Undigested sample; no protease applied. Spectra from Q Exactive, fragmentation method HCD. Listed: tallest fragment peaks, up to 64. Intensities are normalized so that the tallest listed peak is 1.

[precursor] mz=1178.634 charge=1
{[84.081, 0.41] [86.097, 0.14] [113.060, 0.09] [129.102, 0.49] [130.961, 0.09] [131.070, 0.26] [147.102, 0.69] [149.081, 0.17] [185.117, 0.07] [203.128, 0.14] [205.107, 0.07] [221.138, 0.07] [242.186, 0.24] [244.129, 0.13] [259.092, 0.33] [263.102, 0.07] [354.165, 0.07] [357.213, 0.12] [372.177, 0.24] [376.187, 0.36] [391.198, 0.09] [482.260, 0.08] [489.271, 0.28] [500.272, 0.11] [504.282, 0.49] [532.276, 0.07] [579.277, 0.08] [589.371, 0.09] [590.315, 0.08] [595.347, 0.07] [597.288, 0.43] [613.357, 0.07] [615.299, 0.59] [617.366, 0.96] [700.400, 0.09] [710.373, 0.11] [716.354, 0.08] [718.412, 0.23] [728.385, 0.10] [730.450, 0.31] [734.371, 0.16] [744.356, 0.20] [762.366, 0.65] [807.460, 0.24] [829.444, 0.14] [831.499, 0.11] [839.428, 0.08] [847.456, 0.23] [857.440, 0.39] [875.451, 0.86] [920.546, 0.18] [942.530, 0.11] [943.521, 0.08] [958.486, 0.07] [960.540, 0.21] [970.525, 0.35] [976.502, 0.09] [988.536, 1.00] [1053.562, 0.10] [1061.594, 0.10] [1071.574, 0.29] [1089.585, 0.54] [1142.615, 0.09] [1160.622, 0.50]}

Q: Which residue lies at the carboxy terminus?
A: Residue: alanine (A).

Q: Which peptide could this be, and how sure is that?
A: EEIKDFLLTA
Posterior probability: 0.99
Alternatives: none found

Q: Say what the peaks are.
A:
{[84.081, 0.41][Imm-K-NH3] [86.097, 0.14][Imm-L/I] [113.060, 0.09][n/a] [129.102, 0.49][n/a] [130.961, 0.09][n/a] [131.070, 0.26][n/a] [147.102, 0.69][n/a] [149.081, 0.17][n/a] [185.117, 0.07][n/a] [203.128, 0.14][n/a] [205.107, 0.07][n/a] [221.138, 0.07][n/a] [242.186, 0.24][int. IK] [244.129, 0.13][int. KD] [259.092, 0.33][b2] [263.102, 0.07][int. DF] [354.165, 0.07][n/a] [357.213, 0.12][int. IKD] [372.177, 0.24][b3] [376.187, 0.36][int. DFL] [391.198, 0.09][int. KDF] [482.260, 0.08][n/a] [489.271, 0.28][int. DFLL] [500.272, 0.11][b4] [504.282, 0.49][int. IKDF] [532.276, 0.07][n/a] [579.277, 0.08][n/a] [589.371, 0.09][n/a] [590.315, 0.08][n/a] [595.347, 0.07][n/a] [597.288, 0.43][b5-H2O] [613.357, 0.07][n/a] [615.299, 0.59][b5] [617.366, 0.96][n/a] [700.400, 0.09][n/a] [710.373, 0.11][n/a] [716.354, 0.08][n/a] [718.412, 0.23][n/a] [728.385, 0.10][n/a] [730.450, 0.31][n/a] [734.371, 0.16][a6] [744.356, 0.20][b6-H2O] [762.366, 0.65][b6] [807.460, 0.24][y7] [829.444, 0.14][n/a] [831.499, 0.11][n/a] [839.428, 0.08][n/a] [847.456, 0.23][a7] [857.440, 0.39][b7-H2O] [875.451, 0.86][b7] [920.546, 0.18][y8] [942.530, 0.11][n/a] [943.521, 0.08][n/a] [958.486, 0.07][n/a] [960.540, 0.21][a8] [970.525, 0.35][b8-H2O] [976.502, 0.09][n/a] [988.536, 1.00][b8] [1053.562, 0.10][n/a] [1061.594, 0.10][a9] [1071.574, 0.29][b9-H2O] [1089.585, 0.54][b9] [1142.615, 0.09][n/a] [1160.622, 0.50][precursor-H2O]}

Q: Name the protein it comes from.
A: Large ribosomal subunit protein eL38 (RPL38, P63173), residues 6 to 15.